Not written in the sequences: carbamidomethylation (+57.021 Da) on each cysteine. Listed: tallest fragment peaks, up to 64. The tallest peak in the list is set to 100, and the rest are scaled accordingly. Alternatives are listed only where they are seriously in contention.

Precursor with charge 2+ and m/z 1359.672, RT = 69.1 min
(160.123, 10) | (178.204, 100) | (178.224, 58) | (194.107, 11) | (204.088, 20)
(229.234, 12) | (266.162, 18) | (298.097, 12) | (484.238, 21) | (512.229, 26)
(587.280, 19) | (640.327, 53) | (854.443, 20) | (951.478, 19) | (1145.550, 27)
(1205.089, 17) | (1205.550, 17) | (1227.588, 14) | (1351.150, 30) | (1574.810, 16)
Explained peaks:
587.280	y4
854.443	y7
1145.550	y10
512.229	b4
640.327	b5
951.478	b8
1205.089	b22²⁺
1227.588	y11-NH3
484.238	a4
1351.150	p-NH3²⁺
266.162	internal-HK
298.097	internal-CH
Assignment: ITCHKPDVSHGEIVSGFGPIYNYK
Confidence: 90%
Mods: only the fixed ones | Chemical formula: C123H184N32O36S | Intensity explained: 53% | Backbone bonds with an ion: 7 of 23 | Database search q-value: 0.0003 | Observed mass: 2717.329 Da | Order taken from the database: I1-H4, P6-V8, S9-V14, S15-F17, G18-I20, Y21-N22, Y23-K24

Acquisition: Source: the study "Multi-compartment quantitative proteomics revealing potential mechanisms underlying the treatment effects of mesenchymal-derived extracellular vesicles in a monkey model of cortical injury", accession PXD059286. The sample comes from Macaca mulatta. Experimental condition: material: depleted plasma; health: cortical injury of primary motor cortex; time: 14 days after injury (before second infusion). The peptides result from digestion with trypsin. Measured on Orbitrap Fusion Lumos (HCD).